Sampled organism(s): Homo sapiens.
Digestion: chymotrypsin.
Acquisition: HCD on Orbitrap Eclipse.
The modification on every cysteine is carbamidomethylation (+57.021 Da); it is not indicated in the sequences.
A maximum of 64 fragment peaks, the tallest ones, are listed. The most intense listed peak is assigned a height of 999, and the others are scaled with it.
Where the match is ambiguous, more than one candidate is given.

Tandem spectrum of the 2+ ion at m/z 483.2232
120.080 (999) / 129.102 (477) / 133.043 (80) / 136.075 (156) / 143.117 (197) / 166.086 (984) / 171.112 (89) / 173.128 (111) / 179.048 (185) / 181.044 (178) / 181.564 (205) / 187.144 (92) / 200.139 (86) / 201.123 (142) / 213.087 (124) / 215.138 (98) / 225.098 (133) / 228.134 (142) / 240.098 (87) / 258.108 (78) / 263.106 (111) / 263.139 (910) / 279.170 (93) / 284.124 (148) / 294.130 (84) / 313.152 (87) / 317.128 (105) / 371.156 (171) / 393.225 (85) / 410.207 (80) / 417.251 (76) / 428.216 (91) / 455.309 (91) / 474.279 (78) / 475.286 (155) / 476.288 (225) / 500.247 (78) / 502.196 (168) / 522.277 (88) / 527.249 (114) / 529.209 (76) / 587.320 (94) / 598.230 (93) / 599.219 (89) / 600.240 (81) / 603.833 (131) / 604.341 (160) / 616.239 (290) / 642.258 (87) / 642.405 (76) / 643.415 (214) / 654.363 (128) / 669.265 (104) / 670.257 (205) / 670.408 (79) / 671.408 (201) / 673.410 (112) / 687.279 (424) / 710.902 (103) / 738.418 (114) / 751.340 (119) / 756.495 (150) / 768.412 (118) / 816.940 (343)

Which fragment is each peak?
y1 166.086 | y2 279.170 | b4 371.156 | b5 502.196 | b6 616.239 | b7 687.279 | b6-H2O 598.230 | b7-H2O 669.265 | internal PDA 284.124 | internal AMN 317.128 | internal PDAMN 529.209 | internal PDAMNA 600.240 | immonium F 120.080

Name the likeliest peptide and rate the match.
- SPDAMNALF (0.99)

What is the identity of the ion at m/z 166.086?
At m/z 166.086: y1, corresponding to the last residue (F), charge 1+.

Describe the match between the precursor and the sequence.
Since the calculated m/z is 483.2235, the error works out to -0.6 ppm.

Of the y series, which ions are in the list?
y1 and y2.